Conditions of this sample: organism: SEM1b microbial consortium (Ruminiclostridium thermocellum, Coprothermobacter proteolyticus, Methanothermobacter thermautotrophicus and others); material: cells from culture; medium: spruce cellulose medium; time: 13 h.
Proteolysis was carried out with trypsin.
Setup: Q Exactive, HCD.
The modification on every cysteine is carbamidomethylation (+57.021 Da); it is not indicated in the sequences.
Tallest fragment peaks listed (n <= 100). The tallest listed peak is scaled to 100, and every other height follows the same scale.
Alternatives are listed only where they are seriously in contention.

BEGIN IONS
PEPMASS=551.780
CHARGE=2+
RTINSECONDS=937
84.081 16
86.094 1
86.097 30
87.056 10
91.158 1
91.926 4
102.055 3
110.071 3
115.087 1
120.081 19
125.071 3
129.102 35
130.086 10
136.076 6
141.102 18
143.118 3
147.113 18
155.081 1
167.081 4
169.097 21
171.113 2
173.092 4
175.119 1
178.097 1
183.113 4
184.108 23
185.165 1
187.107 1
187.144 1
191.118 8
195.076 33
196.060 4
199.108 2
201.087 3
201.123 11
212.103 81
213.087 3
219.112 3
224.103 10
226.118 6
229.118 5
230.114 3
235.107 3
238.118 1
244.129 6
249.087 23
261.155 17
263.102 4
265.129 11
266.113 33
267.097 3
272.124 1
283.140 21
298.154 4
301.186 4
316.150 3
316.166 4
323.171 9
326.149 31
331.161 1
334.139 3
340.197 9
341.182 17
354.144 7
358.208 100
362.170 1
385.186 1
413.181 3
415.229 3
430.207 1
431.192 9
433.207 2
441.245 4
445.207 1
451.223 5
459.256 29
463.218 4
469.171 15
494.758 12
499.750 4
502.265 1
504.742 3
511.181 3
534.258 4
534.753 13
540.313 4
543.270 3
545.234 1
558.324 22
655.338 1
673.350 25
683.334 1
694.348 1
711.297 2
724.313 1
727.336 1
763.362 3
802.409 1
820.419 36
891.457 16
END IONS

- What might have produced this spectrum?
  NPAFDVTPNK
Confidence: 99%
Next best: n/a

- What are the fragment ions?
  {"y3": 358.208, "b2": 212.103, "y7": 820.419, "y1-H2O": 129.102, "b2-NH3": 195.076, "b3-NH3": 266.113, "y4": 459.256, "y6": 673.350, "a2": 184.108, "y5": 558.324, "b3": 283.140, "int(PA)": 169.097, "immonium F": 120.081, "y1": 147.113, "int(PA-CO)": 141.102, "y3-NH3": 341.182, "y2": 261.155, "y8": 891.457, "immonium K-NH3": 84.081, "y9^2+": 494.758, "b3-H2O": 265.129, "int(VT)": 201.123, "a1": 87.056, "y1-NH3": 130.086, "y3-H2O": 340.197, "int(PAFD)": 431.192, "int(AF-CO)": 191.118, "y2-NH3": 244.129, "int(FD)": 263.102, "y5-H2O": 540.313, "int(FDVT)": 463.218, "y4-H2O": 441.245, "int(PAF)": 316.166, "int(VT-H2O)": 183.113, "b4-NH3": 413.181, "int(AFD)": 334.139, "int(AF)": 219.112, "int(FD-CO)": 235.107, "int(DVT)": 316.150, "p-NH3^2+": 543.270, "int(AFDV)": 433.207, "int(TP)": 199.108, "int(TP-CO)": 171.113, "y6-H2O": 655.338, "int(FDV)": 362.170, "b4": 430.207, "y7-H2O": 802.409, "b7-H2O": 727.336, "b5": 545.234}

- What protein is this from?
  Methylthioribose-1-phosphate isomerase (mtnA, A3DD27, Acetivibrio thermocellus), residues 309 to 318.

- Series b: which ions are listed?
  b2, b3, b4 and b5.

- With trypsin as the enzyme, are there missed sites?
  It has none.